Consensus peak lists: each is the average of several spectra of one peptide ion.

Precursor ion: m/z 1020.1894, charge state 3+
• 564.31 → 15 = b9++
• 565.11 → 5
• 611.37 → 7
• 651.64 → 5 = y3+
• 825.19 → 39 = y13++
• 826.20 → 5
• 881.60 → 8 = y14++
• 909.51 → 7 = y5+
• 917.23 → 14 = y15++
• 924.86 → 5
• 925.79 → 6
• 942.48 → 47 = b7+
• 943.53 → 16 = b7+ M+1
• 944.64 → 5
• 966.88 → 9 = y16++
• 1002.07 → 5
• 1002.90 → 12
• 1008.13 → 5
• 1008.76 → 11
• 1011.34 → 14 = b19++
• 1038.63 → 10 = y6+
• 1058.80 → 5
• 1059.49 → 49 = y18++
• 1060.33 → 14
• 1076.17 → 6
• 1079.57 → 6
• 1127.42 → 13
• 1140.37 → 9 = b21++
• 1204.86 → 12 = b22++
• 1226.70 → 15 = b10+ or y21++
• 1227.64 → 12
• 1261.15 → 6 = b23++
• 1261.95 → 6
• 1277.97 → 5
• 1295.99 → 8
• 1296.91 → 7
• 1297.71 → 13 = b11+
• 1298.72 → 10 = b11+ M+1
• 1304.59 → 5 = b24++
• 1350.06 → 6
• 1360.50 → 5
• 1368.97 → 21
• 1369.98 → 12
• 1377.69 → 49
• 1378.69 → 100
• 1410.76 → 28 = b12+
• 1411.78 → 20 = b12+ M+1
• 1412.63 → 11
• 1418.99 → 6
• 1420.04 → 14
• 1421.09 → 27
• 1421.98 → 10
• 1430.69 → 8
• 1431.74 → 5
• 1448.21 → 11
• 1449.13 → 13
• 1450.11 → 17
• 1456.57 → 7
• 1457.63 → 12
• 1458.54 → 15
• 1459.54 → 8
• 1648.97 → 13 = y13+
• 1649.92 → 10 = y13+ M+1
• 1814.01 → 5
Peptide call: (itraq8)-GGSTGYDNAVALPAGGRGDEEELSK(itraq8) 0.99
Molecular formula: C115[13C]14H208N36[15N]2O47 | Intensity explained: 42% | Protein's organism: Arabidopsis thaliana | Order taken from the database: G1-D7, N8-A9, P13-D19

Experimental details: The sample was sourced from Arabidopsis thaliana. For these spectra the fragmentation method was CID. MS2 resolution: low (0.5 m/z tolerance).